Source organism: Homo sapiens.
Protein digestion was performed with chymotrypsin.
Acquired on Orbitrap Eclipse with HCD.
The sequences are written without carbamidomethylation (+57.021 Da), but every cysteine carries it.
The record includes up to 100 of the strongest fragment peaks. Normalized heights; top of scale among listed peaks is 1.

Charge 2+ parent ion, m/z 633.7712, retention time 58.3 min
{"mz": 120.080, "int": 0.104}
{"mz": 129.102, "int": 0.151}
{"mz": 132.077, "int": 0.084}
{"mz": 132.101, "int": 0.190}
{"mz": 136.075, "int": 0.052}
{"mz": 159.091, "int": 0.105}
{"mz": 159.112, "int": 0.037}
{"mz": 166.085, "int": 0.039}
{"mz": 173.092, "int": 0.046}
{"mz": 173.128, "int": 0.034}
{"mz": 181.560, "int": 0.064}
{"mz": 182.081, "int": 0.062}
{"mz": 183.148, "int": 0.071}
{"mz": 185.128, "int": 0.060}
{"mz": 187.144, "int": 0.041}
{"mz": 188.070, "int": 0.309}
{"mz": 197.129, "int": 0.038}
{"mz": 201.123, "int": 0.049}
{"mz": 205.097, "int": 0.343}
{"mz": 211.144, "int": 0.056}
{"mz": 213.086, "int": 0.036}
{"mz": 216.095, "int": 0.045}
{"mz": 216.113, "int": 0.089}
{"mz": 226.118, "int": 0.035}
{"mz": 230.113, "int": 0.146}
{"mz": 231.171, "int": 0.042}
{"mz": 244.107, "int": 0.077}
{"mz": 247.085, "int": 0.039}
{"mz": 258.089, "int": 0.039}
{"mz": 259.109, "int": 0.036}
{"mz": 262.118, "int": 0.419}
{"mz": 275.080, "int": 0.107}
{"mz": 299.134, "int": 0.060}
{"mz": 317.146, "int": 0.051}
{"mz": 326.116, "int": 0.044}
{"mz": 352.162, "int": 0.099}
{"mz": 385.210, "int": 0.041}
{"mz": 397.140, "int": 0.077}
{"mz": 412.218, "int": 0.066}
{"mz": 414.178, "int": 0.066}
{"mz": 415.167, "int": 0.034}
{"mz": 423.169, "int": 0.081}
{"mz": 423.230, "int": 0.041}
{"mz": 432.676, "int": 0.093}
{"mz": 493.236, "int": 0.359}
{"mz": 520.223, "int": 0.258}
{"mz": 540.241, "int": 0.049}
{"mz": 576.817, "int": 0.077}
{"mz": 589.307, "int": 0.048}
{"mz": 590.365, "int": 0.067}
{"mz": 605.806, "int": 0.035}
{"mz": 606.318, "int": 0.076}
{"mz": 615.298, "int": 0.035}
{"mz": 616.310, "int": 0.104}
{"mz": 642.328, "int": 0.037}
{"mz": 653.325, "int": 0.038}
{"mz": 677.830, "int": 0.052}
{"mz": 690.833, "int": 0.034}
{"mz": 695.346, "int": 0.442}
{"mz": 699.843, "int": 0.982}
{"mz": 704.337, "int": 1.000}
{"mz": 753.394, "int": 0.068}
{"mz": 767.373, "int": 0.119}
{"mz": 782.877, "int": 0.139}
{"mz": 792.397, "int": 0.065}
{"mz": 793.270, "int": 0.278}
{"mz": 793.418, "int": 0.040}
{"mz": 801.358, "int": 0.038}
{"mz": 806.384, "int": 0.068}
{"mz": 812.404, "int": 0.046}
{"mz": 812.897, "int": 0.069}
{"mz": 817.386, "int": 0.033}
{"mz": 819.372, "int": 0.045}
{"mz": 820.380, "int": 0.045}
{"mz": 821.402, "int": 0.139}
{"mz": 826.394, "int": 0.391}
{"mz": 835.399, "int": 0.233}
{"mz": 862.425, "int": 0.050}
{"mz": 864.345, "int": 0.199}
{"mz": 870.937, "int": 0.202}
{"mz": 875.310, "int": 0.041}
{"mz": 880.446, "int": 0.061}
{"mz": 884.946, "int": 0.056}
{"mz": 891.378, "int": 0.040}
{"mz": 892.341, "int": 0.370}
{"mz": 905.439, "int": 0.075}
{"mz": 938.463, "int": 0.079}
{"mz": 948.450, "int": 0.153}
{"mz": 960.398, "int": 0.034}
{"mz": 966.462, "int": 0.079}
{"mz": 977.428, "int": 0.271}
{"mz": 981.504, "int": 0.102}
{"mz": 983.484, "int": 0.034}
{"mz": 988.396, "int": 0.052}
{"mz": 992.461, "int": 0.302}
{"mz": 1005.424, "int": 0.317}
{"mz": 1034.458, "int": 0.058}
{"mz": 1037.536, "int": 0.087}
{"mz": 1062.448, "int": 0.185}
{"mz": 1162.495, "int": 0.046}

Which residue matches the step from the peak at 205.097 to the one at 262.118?
They sit 57.021 apart, and that matches glycine (G) (residue mass 57.021).

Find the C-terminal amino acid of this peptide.
Tryptophan (W).

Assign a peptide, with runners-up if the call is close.
NCSCRDVIGW - 99%

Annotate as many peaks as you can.
159.09 Imm-W, 205.10 y1, 244.11 y2-H2O, 247.09 a2, 262.12 y2, 275.08 b2, 385.21 DVIG internal, 397.14 b6++, 793.27 b6, 864.35 a7, 875.31 b7-NH3, 892.34 b7, 905.44 y7, 977.43 a8, 988.40 b8-NH3, 992.46 y8, 1005.42 b8, 1062.45 b9

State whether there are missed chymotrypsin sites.
None present.

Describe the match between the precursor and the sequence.
m/z calculated: 633.7713. Resulting error: -0.2 ppm.